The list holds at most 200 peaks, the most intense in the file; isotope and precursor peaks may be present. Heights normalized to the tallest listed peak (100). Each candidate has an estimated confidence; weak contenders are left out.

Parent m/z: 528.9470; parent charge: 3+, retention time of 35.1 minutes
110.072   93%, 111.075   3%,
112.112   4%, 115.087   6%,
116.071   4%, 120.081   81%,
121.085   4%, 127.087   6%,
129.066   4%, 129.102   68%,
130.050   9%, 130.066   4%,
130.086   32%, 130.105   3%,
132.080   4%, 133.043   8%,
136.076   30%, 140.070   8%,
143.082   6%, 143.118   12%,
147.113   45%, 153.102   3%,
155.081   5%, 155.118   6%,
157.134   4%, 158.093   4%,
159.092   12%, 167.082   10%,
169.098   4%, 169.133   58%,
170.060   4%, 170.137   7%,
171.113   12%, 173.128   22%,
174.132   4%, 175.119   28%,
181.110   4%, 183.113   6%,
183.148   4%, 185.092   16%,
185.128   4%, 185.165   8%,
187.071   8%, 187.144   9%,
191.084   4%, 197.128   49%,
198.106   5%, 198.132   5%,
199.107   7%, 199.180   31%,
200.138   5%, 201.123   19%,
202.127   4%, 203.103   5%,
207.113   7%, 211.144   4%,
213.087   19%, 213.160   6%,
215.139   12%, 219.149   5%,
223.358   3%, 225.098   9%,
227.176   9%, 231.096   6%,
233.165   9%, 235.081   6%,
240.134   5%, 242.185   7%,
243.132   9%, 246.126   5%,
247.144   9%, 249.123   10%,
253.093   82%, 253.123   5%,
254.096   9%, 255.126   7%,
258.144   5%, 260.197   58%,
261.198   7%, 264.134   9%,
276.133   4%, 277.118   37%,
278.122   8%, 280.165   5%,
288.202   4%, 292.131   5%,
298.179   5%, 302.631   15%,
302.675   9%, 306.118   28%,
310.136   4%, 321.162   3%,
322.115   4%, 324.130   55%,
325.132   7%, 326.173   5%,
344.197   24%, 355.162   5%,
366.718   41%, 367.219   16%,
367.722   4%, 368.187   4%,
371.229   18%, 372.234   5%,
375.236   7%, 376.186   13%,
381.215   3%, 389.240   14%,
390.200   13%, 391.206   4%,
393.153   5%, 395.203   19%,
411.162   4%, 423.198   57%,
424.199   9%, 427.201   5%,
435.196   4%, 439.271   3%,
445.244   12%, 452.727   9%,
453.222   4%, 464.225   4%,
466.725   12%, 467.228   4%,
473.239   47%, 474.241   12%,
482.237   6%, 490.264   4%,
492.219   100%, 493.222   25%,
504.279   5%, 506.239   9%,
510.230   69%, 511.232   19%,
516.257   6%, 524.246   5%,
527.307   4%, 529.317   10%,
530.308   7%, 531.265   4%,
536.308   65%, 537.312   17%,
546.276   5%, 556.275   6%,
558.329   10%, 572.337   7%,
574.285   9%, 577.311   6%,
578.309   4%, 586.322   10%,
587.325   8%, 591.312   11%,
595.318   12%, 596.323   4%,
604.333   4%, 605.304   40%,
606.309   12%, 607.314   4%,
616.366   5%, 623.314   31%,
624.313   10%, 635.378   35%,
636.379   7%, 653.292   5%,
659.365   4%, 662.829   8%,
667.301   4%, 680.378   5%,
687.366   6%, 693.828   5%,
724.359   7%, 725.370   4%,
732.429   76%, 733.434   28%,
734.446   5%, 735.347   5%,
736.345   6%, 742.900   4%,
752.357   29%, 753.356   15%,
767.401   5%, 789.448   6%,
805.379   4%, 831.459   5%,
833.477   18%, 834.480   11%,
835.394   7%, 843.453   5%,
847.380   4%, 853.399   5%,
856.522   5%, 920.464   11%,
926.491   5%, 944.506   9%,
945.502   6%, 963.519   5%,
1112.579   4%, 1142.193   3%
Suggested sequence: HDAVSIETPVFELK
Conf.: high, 99%
Other contenders: none close
Modifications: none
Calculated mass: 1583.8195 Da
Mass error: -0.2 ppm
Backbone bonds with an ion: 12 of 13
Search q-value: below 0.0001
Source protein: histidine--tRNA ligase (EmuJ_001008100, A0A068YCT0)
Position in protein: 84-97
Taxon: Echinococcus multilocularis
Order not fixed by the main ion series: H1-D2
Peak identities:
110.072,imm H
111.075,imm H 13C
120.081,imm F
121.085,imm F 13C
129.102,y_1-H2O
130.086,y_1-NH3
143.118,int AV-CO
147.113,y_1
169.133,int PV-CO
170.137,int PV-CO 13C
171.113,int AV
173.128,int SI-CO
174.132,int SI-CO 13C
183.113,int SI-H2O
187.071,int DA
197.128,int PV
198.132,int PV 13C
199.107,int TP
201.123,int SI
202.127,int SI 13C
203.103,int ET-CO
213.087,int ET-H2O
215.139,int IE-CO
219.149,int VF-CO
225.098,a_2
231.096,int ET
235.081,b_2-H2O
240.134,int AVS-H2O
242.185,y_2-H2O
243.132,int IE
247.144,int VF
249.123,int FE-CO
253.093,b_2
254.096,b_2 13C
258.144,int AVS
260.197,y_2
261.198,y_2 13C
277.118,int FE
278.122,int FE 13C
280.165,int TPV-H2O
298.179,int TPV
306.118,b_3-H2O
324.130,b_3
325.132,b_3 13C
344.197,int PVF
366.718,y_6^2+
367.219,y_6^2+ 13C
367.722,y_6^2+ 13C2
371.229,y_3-H2O
372.234,y_3-H2O 13C
376.186,int VFE
389.240,y_3
390.200,int FEL
391.206,int FEL 13C
395.203,a_4
423.198,b_4
424.199,b_4 13C
445.244,int TPVF
466.725,b_9-H2O^2+
467.228,b_9-H2O^2+ 13C
473.239,int PVFE
474.241,int PVFE 13C
482.237,a_5
492.219,b_5-H2O
493.222,b_5-H2O 13C
510.230,b_5
511.232,b_5 13C
516.257,b_10-H2O^2+
536.308,y_4
537.312,y_4 13C
586.322,int PVFEL
587.325,int PVFEL 13C
595.318,a_6
596.323,a_6 13C
605.304,b_6-H2O
606.309,b_6-H2O 13C
607.314,b_6-H2O 13C2
623.314,b_6
624.313,b_6 13C
635.378,y_5
636.379,y_5 13C
724.359,a_7
732.429,y_6
733.434,y_6 13C
752.357,b_7
753.356,b_7 13C
833.477,y_7
834.480,y_7 13C
835.394,b_8-H2O
853.399,b_8
944.506,y_8-H2O
945.502,y_8-H2O 13C

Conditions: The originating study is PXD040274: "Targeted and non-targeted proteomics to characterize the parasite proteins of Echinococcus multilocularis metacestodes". Origin (species): Echinococcus multilocularis. Recorded for this sample: material: metacestode vesicle tissue; method: nanoLC C18, Q Exactive, data-dependent label-free. Protease used: trypsin. Fragmentation: HCD.